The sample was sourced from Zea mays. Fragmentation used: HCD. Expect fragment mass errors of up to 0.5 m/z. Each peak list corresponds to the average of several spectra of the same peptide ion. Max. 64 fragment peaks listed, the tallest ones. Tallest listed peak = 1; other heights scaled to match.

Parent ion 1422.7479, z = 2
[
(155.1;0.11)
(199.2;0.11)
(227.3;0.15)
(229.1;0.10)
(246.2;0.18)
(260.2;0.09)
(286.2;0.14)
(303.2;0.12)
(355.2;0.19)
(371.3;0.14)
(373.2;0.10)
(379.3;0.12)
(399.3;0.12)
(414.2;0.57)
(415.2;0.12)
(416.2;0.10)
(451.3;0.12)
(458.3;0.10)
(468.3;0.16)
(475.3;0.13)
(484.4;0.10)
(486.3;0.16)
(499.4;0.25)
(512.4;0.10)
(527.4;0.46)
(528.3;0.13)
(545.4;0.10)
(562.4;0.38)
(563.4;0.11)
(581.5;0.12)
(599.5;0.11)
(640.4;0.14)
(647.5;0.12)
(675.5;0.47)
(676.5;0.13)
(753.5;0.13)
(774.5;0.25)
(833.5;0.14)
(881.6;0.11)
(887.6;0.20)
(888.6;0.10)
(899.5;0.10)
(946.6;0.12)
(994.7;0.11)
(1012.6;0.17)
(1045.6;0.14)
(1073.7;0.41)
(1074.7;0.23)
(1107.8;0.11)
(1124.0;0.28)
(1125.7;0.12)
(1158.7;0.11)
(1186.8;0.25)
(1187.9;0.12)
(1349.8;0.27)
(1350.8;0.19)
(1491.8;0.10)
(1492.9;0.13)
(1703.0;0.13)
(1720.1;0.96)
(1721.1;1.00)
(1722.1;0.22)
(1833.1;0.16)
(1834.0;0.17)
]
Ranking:
1) LLLDGSPGMQLPMAAYLGELVLSNDVK, near certain
Modifications: none | Formula: C127H210N30O39S2 | Explained intensity: 63% | Cleavages seen: 16 of 26 | Order not shown by the fragments: L3-G5, P7-G8, M9-Q10, P12-M13, G18-E19, N24-D25, V26-K27
Marked peaks:
a2+	199.2
b2+	227.3
y2+	246.2
y4-NH3+	458.3
y4+	475.3
a5+	484.4
b5+	512.4
y5-NH3+	545.4
y5+	562.4
y5+ M+1	563.4
b6-H2O+	581.5
b6+	599.5
y6+	675.5
y6+ M+1	676.5
b8+	753.5
y7+	774.5
y8+	887.6
y8+ M+1	888.6
b10-H2O+	994.7
b10+	1012.6
y10+	1073.7
y10+ M+1	1074.7
b11-H2O+	1107.8
y21++	1124.0
b11+	1125.7
y11+	1186.8
y11+ M+1	1187.9
y12+	1349.8
y12+ M+1	1350.8
y14+	1491.8
y16-NH3+	1703.0
y16+	1720.1
y16+ M+1	1721.1
y17+	1833.1
y17+ M+1	1834.0